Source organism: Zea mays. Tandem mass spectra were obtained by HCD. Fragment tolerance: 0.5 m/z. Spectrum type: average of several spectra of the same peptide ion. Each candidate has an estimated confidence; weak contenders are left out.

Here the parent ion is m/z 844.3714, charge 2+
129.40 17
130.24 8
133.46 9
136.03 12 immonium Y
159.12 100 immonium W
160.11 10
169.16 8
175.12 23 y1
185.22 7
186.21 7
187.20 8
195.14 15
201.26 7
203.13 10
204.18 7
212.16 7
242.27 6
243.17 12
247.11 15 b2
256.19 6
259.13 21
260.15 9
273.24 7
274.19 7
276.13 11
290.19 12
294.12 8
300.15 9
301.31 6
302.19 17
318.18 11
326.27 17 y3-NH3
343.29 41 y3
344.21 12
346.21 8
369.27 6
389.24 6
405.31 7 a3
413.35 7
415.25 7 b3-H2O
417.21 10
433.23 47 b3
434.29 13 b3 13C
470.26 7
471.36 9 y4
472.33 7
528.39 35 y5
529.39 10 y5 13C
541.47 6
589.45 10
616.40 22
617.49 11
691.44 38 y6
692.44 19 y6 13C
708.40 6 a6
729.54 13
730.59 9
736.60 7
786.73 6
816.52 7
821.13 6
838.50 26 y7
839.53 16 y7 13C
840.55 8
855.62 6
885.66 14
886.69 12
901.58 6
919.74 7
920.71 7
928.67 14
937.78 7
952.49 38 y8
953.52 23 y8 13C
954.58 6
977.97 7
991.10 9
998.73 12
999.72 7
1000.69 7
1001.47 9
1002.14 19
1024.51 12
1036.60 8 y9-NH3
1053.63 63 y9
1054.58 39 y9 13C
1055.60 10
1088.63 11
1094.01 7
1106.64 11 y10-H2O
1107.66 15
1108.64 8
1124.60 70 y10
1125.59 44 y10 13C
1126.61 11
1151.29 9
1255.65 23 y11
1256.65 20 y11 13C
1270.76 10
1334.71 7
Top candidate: MDWMATNFYGQPAR (99%)
Cleavages seen: 11 of 13